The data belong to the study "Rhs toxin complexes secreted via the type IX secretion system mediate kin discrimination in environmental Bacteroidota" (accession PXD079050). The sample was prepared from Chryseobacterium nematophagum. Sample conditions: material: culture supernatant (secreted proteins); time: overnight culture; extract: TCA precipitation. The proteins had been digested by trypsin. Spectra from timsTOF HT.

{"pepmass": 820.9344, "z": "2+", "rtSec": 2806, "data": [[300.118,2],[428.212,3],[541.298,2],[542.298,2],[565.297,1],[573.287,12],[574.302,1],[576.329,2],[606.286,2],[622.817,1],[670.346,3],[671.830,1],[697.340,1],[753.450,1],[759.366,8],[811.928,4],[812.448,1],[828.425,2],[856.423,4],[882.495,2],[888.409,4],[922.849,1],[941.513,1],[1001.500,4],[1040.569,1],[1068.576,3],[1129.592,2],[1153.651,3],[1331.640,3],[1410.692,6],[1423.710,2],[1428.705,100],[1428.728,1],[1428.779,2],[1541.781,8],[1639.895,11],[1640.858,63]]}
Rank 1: VLPSDKLEWPEEAK [confident, 99%]
Modifications: none
Chemical formula: C75H117N17O24
Theoretical neutral mass: 1639.8457 Da
Intensity explained: 86%
Protein: Uncharacterized protein (D1632_04940, A0A3M7LCN5)
Organism: Chryseobacterium nematophagum
Cleavage: one end was not made by the enzyme
Identified fragments: 300.12 (int. PSD), 428.21 (int. PSDK), 541.30 (int. PSDKL), 565.30 (y9^2), 573.29 (y5), 574.30 (b10-H2O^2), 622.82 (y10^2), 753.45 (b7), 759.37 (y6), 811.93 (precursor-H2O^2), 882.50 (b8), 888.41 (y7), 1001.50 (y8), 1068.58 (b9), 1129.59 (y9), 1331.64 (y11), 1410.69 (y12-H2O), 1423.71 (b12), 1428.71 (y12), 1541.78 (y13), 1640.86 (precursor)